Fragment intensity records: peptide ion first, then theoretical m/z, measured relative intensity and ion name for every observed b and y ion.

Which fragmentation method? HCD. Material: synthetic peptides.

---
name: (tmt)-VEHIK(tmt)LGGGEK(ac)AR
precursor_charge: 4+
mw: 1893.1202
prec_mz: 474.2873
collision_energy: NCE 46
mz: [458.281, 595.340, 329.239, 716.369, 298.174, 175.119, 593.859, 416.262, 829.453, 659.347, 246.156, 355.899, 533.345, 602.326, 545.304, 650.401, 708.424]
intensity: [100, 33, 29, 19, 18, 16, 11, 9, 7, 6, 5, 4, 3, 3, 2, 2, 1]
assignment: ["b2", "b3", "b1", "y7", "b3++", "y1", "y9++", "y3", "y8", "y6", "y2", "b5+++", "b5++", "y5", "y4", "y10++", "b4"]

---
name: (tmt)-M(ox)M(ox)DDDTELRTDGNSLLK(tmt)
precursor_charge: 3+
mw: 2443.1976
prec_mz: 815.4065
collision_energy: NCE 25
mz: [788.449, 673.404, 792.840, 860.540, 845.962, 903.476, 869.322, 1099.412, 376.276, 639.268, 754.295, 489.360, 689.476, 960.989, 1034.507, 1076.615, 684.802, 377.206, 602.444, 737.925, 735.326, 970.370, 975.567]
intensity: [100, 91, 83, 68, 36, 33, 31, 31, 15, 15, 13, 9, 6, 6, 6, 6, 5, 4, 4, 4, 3, 3, 3]
assignment: ["y12++", "y10++", "b11++", "y6", "y13++", "y14++", "b5", "b7", "y1", "b3", "b4", "y2", "y4", "y15++", "y16++", "y8", "b9++", "b1", "y3", "y11++", "b10++", "b6", "y7"]

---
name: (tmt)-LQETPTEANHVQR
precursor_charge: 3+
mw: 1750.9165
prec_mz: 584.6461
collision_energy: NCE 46
mz: [471.313, 600.355, 343.254, 701.403, 175.119, 402.246, 724.385, 303.178, 539.305, 653.348, 853.427, 954.475, 1051.528, 270.156, 725.380, 899.504, 1028.546, 327.178, 362.696, 1099.583]
intensity: [100, 100, 78, 44, 32, 31, 26, 23, 21, 18, 16, 16, 13, 9, 8, 3, 3, 2, 1, 1]
assignment: ["b2", "b3", "b1", "b4", "y1", "y3", "y6", "y2", "y4", "y5", "y7", "y8", "y9", "y4++", "b11++", "b6", "b7", "y5++", "y6++", "b8"]

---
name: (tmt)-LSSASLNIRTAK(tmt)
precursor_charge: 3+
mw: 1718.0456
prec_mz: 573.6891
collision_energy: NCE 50
mz: [675.387, 588.355, 517.318, 376.276, 343.254, 548.361, 447.313, 430.286, 902.514, 788.472, 645.391, 1015.599, 586.353, 688.907, 1376.806, 352.734, 409.276, 704.462, 931.589, 1131.705, 466.298, 817.546, 1289.774, 1343.784]
intensity: [100, 88, 76, 59, 55, 53, 50, 39, 25, 16, 9, 6, 4, 3, 3, 2, 2, 2, 2, 2, 1, 1, 1, 1]
assignment: ["b5", "b4", "b3", "y1", "b1", "y3", "y2", "b2", "b7", "b6", "y10++", "b8", "b9++", "y11++", "y11", "y4++", "y5++", "y4", "y6", "y8", "y6++", "y5", "y10", "b11"]

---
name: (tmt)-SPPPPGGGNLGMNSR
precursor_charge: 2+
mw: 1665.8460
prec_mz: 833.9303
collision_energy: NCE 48
mz: [317.202, 1059.500, 962.447, 564.256, 1156.553, 175.119, 530.254, 578.780, 677.340, 905.426, 414.255, 1253.606, 262.151, 376.194, 1350.658, 507.234, 848.404, 791.383]
intensity: [100, 91, 76, 51, 47, 42, 37, 35, 28, 27, 25, 24, 22, 14, 14, 13, 11, 10]
assignment: ["b1", "y11", "y10", "y5", "y12", "y1", "y11++", "y12++", "y6", "y9", "b2", "y13", "y2", "y3", "y14", "y4", "y8", "y7"]

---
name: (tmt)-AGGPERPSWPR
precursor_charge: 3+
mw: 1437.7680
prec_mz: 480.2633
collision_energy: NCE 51
mz: [415.250, 175.119, 358.229, 642.336, 272.172, 301.207, 545.283, 641.346, 458.251, 399.227, 399.722, 447.753, 512.303, 491.269, 541.281]
intensity: [100, 39, 34, 33, 26, 19, 15, 10, 6, 5, 3, 2, 2, 1, 1]
assignment: ["b3", "y1", "b2", "y5", "y2", "b1", "y4", "b5", "y3", "b6++", "y6++", "b7++", "b4", "b8++", "y9++"]

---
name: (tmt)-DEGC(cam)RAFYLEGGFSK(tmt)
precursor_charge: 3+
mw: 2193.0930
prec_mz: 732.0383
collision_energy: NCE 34
mz: [724.419, 735.848, 376.276, 463.308, 345.197, 853.462, 925.459, 614.785, 671.327, 424.200, 860.938, 667.398, 474.240, 764.359, 966.546, 792.869, 533.253, 610.376, 866.404, 1129.609, 459.719, 531.261, 691.292, 752.411, 909.920, 1228.562, 427.234]
intensity: [100, 75, 60, 49, 46, 43, 39, 33, 29, 27, 26, 25, 21, 16, 16, 14, 13, 13, 11, 9, 8, 6, 6, 5, 5, 4, 3]
assignment: ["y5", "b10++", "y1", "y2", "b1", "y6", "y14++", "b8++", "b9++", "b5++", "y13++", "y4", "b2", "b11++", "y7", "b12++", "b7++", "y3", "b13++", "y8", "b6++", "b3", "b4", "y11++", "b14++", "b8", "y6++"]

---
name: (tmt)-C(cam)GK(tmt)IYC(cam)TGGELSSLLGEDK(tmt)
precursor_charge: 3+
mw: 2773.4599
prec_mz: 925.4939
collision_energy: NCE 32
mz: [677.367, 792.899, 376.276, 892.957, 849.441, 790.451, 936.473, 1049.557, 993.015, 903.535, 1077.599, 491.303, 990.567, 728.378, 620.345, 671.357, 459.286, 1078.068, 1200.103, 620.833, 402.744, 540.817, 699.867, 804.480]
intensity: [100, 97, 90, 76, 65, 58, 37, 35, 33, 28, 24, 21, 19, 18, 15, 14, 13, 13, 13, 12, 11, 11, 11, 10]
assignment: ["y4", "b10++", "y1", "b12++", "b11++", "y5", "b13++", "b15++", "b14++", "y6", "y8", "y2", "y7", "b9++", "y3", "b7++", "b4++", "b16++", "b18++", "b6++", "b3++", "b5++", "b8++", "b3"]